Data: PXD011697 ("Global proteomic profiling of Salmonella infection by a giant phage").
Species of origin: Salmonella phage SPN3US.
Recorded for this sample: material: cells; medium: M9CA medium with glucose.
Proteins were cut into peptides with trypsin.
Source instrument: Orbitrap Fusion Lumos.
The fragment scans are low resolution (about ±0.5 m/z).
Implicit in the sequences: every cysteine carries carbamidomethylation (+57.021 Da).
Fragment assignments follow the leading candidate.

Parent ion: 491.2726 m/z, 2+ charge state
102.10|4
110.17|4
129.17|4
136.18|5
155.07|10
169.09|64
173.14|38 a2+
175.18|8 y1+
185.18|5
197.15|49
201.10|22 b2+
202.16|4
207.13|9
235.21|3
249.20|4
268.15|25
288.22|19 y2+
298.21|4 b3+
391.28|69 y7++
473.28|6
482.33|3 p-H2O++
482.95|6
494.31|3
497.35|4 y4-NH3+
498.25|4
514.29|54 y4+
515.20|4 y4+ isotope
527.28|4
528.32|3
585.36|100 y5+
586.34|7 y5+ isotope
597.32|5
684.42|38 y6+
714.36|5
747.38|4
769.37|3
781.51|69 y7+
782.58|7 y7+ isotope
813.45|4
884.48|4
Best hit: AEPVAPELR, very high, 99%
Precursor mass error: +1.6 ppm | Share of listed intensity explained: 65% | Backbone bonds with an ion: 6 of 8 | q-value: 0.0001 | Neutral mass: 980.531 Da | Residues the ladder does not order: A1-E2, P6-E7